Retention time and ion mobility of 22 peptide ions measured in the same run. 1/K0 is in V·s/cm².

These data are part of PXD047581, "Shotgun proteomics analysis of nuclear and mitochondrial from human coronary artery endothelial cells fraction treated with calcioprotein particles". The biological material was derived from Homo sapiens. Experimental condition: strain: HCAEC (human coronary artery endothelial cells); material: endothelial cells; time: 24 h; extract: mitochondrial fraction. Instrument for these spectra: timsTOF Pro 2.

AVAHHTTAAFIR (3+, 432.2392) RT 8.9 min; 1/K0 = 0.802
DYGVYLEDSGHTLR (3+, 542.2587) RT 26.0 min; 1/K0 = 0.858
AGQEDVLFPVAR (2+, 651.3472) RT 31.4 min; 1/K0 = 0.938
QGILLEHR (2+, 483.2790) RT 11.9 min; 1/K0 = 0.830
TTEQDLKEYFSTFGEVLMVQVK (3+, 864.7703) RT 51.5 min; 1/K0 = 1.096
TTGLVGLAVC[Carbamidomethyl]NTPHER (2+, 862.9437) RT 23.6 min; 1/K0 = 1.164
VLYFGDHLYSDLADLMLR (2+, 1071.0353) RT 51.7 min; 1/K0 = 1.280
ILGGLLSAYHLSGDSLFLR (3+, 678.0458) RT 49.4 min; 1/K0 = 0.978
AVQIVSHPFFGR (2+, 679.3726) RT 27.0 min; 1/K0 = 0.997
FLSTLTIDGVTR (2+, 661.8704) RT 36.5 min; 1/K0 = 0.961
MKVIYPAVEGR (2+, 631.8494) RT 18.9 min; 1/K0 = 0.943
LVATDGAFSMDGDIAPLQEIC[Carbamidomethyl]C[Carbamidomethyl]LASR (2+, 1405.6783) RT 51.4 min; 1/K0 = 1.382
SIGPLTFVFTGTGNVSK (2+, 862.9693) RT 46.8 min; 1/K0 = 1.088
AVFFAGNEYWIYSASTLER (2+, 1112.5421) RT 48.9 min; 1/K0 = 1.245
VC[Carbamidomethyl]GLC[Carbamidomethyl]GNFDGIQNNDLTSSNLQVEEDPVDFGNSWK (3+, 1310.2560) RT 47.6 min; 1/K0 = 1.161
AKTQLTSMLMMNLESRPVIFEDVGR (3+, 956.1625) RT 46.8 min; 1/K0 = 1.053
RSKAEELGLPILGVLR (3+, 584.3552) RT 41.3 min; 1/K0 = 0.863
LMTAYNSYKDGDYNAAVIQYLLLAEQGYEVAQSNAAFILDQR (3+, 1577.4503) RT 54.0 min; 1/K0 = 1.310
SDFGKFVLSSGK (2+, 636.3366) RT 23.6 min; 1/K0 = 0.973
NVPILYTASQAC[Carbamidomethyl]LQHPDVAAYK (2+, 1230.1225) RT 35.8 min; 1/K0 = 1.298
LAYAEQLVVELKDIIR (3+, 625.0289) RT 51.2 min; 1/K0 = 0.896
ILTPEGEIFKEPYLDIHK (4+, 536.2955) RT 38.3 min; 1/K0 = 0.836